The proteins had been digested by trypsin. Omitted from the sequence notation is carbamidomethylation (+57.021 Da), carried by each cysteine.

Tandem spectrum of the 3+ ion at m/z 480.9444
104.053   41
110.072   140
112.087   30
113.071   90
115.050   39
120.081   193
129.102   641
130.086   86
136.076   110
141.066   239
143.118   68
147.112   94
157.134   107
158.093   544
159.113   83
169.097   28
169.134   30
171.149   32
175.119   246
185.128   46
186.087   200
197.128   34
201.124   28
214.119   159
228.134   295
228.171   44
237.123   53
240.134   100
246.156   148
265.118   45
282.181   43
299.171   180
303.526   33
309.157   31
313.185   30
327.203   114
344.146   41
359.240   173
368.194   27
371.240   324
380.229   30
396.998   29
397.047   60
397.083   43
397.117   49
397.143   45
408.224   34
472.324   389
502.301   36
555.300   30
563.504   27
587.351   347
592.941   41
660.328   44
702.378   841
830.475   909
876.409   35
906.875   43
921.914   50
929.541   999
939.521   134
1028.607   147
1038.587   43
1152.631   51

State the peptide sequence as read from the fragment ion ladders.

Neutral mass 1439.811 Da (precursor m/z 480.9444, 3+).

We read the y series from the C-terminus, starting from water plus a proton (19.018):
y1 175.119: +156.101 = R
y2 246.156: +71.037 = A
y3 359.240: +113.084 = L/I
y4 472.324: +113.084 = L/I
y5 587.351: +115.027 = D
y6 702.378: +115.027 = D
y7 830.475: +128.097 = K
y8 929.541: +99.066 = V
y9 1028.607: +99.066 = V
What is left from the last y ion to MH+: 412.21 = a gap (residues unknown)

b ladder as read from the N-terminus, with a proton (1.007) as the base:
b2 186.087: +185.080 = a gap that may be A + N, or G + Q (this step gives no order)
b3 299.171: +113.084 = L/I

The complement of y 1028.607 lies 114.05 from b 299.171: N

Partial sequence: (185.080 Da)LNVVKDDLLAR. L = Leu or Ile.

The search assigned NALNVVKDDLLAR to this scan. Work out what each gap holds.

185.080 Da is NA, whose residues add up to 185.080.
Whole peptide: calculated 1439.810 Da, measured 1439.811.

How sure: 99%
Assignments: 112.087 is R-NH3 immonium, 157.134 is AL-CO internal, 158.093 is a2+, 175.119 is y1+, 185.128 is AL internal, 186.087 is b2+, 214.119 is NV internal, 228.134 is LN internal, 228.171 is VK internal, 246.156 is y2+, 299.171 is b3+, 313.185 is NVV internal, 327.203 is LNV internal, 344.146 is DDL internal, 359.240 is y3+, 472.324 is y4+, 587.351 is y5+, 702.378 is y6+, 830.475 is y7+, 929.541 is y8+, 1028.607 is y9+